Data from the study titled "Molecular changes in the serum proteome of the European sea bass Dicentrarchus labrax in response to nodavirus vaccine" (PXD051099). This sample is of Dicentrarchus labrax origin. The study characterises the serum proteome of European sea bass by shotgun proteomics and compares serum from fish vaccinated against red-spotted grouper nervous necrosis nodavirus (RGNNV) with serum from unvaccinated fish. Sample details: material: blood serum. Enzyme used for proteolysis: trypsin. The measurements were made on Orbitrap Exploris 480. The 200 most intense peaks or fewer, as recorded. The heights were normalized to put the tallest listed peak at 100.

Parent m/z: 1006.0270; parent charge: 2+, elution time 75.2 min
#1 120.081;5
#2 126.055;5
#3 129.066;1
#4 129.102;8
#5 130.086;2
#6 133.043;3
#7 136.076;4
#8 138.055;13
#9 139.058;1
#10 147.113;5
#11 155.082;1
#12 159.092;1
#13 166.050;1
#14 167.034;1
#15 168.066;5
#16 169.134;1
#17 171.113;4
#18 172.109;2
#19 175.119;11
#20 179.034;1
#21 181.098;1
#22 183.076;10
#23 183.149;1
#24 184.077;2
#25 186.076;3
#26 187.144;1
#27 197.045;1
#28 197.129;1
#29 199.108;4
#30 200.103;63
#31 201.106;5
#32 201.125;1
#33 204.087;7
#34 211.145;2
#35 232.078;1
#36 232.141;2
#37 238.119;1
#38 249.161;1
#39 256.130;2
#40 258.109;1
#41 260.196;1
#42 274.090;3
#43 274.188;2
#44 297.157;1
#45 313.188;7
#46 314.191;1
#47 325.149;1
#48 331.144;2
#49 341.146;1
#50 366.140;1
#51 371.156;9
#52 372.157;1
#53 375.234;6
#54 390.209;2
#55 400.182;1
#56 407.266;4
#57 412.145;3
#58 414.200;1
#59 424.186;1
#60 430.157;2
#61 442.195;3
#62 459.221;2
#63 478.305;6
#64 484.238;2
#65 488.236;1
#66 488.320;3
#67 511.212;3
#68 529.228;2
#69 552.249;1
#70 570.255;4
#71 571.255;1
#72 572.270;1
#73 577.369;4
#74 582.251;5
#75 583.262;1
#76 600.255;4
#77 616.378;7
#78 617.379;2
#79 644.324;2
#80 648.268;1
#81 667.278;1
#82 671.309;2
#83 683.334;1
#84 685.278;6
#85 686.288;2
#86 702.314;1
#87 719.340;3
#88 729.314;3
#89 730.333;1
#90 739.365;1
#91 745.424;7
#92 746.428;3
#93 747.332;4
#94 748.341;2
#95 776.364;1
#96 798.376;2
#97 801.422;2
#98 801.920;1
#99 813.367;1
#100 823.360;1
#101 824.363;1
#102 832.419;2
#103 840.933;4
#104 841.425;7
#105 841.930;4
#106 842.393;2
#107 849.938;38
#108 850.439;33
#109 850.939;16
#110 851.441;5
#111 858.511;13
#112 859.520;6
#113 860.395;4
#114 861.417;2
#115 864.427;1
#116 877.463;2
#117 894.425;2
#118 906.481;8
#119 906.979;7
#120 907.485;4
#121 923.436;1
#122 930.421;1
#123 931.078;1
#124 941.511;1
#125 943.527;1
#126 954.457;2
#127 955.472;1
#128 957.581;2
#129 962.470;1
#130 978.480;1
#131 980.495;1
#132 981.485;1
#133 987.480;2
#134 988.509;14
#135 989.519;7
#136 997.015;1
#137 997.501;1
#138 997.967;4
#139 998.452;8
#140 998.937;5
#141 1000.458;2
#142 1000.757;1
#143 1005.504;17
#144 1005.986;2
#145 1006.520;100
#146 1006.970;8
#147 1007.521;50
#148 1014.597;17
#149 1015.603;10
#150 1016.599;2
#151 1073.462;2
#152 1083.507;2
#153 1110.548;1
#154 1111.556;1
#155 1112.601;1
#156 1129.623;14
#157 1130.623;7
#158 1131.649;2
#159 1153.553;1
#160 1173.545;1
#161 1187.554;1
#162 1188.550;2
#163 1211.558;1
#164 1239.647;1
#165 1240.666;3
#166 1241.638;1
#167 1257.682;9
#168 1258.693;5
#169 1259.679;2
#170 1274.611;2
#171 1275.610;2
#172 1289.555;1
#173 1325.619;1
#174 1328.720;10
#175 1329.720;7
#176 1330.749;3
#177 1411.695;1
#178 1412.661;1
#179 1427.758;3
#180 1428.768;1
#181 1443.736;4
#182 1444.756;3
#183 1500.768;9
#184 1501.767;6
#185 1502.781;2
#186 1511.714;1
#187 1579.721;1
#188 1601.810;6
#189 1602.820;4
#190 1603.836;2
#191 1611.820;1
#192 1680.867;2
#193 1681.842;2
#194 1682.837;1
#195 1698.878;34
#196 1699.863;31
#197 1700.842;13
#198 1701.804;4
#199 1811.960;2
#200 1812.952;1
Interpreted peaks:
b2: 200.103
y16++: 849.938
y16: 1698.878
y16++ M+1: 850.439
y9: 1014.597
y16++ M+2: 850.939
y10: 1129.623
y7: 858.511
y1: 175.119
y12: 1328.720
b2-NH3: 183.076
y9 M+1: 1015.603
internal-PTGD: 371.156
y14: 1500.768
y11: 1257.682
y17++: 906.481
b3: 313.188
y6: 745.424
y12 M+1: 1329.720
y17++ M+1: 906.979
y5: 616.378
y10 M+1: 1130.623
y16-NH3++: 841.425
y7 M+1: 859.520
y14 M+1: 1501.767
y15: 1601.810
y3: 375.234
y11 M+1: 1258.693
b2 M+1: 201.106
y16++ M+3: 851.441
y16-H2O++: 840.933
y15 M+1: 1602.820
internal-PT: 199.108
internal-PTGDAQ: 570.255
internal-PT-CO: 171.113
y13: 1443.736
y17++ M+2: 907.485
y16-NH3++ M+1: 841.930
internal-PTGDA: 442.195
y6 M+1: 746.428
y4: 488.320
y11-NH3: 1240.666
y16-NH3: 1681.842
y14 M+2: 1502.781
y2: 274.188
y16-H2O: 1680.867
y8: 957.581
y9 M+2: 1016.599
y15 M+2: 1603.836
internal-PTG: 256.130
y5 M+1: 617.379
internal-DAQD: 430.157
internal-IP: 211.145
y17: 1811.960
b2-NH3 M+1: 184.077
a2: 172.109
internal-PTG-H2O: 238.119
internal-TV: 201.125
internal-PTGD M+1: 372.157
b3 M+1: 314.191
y17 M+1: 1812.952
internal-IP-CO: 183.149
internal-PTGDAQ M+1: 571.255
y16-NH3 M+1: 1682.837
y10-NH3: 1112.601
internal-EQ: 258.109
precursor-H2O++: 997.015
b7: 683.334
internal-QDGV: 400.182
b12: 1153.553
internal-PT-H2O: 181.098
b9-H2O: 864.427
Likeliest peptide: AQIPTGDAQDGVLEQLTVR
Certainty: secure
Competing matches: none close
Formula: C85H143N25O31
Calculated mass: 2010.0382 Da
Precursor mass error: +0.6 ppm
Share of listed intensity explained: 49%
Cleavages seen: 17 of 18
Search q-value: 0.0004
Source protein: C1q domain-containing protein (LOC127368403, A0A8C4E9R9)
Precursor neutral mass: 2010.039 Da
Termini: one end was not made by the enzyme
Stretches of unproven order: A1-Q2